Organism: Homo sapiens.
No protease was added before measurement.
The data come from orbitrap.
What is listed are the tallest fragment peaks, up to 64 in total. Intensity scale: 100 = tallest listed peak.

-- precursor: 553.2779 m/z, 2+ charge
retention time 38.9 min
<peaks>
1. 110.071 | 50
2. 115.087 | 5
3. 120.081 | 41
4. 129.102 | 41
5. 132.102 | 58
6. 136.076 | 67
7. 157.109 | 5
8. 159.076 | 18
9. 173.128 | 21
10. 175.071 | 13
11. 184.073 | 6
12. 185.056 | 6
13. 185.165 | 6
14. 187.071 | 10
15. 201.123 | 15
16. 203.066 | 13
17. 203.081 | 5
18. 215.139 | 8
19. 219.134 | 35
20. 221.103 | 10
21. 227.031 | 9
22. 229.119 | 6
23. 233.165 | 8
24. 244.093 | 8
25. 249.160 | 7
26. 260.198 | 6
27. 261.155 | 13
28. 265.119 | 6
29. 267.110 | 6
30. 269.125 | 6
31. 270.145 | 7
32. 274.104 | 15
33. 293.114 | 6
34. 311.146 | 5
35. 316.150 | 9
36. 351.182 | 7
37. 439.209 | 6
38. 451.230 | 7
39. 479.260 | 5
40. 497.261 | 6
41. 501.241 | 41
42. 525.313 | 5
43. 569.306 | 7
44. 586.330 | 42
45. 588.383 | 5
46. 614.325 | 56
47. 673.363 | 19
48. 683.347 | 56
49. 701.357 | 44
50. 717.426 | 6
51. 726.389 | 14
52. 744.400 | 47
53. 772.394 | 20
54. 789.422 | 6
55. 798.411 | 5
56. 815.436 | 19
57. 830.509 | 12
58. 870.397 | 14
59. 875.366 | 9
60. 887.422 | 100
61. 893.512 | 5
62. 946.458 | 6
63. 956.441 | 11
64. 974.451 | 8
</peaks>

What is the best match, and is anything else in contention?
- REASGLSADSL, probability 99%

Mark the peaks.
y1	132.10
internal AS	159.08
internal DS-CO	175.07
internal DS-H2O	185.06
internal AD	187.07
y2-H2O	201.12
internal DS	203.07
y2	219.13
b2-NH3	269.13
internal SAD	274.10
y3-H2O	316.15
b7 2+	351.18
b5	501.24
a6	586.33
b6	614.33
a7	673.36
b7-H2O	683.35
b7	701.36
a8	744.40
b8	772.39
b9-NH3	870.40
b9	887.42
a10	946.46
b10-H2O	956.44
b10	974.45

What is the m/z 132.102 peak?
The peak at m/z 132.102 is y1: the last residue (L), charge 1+.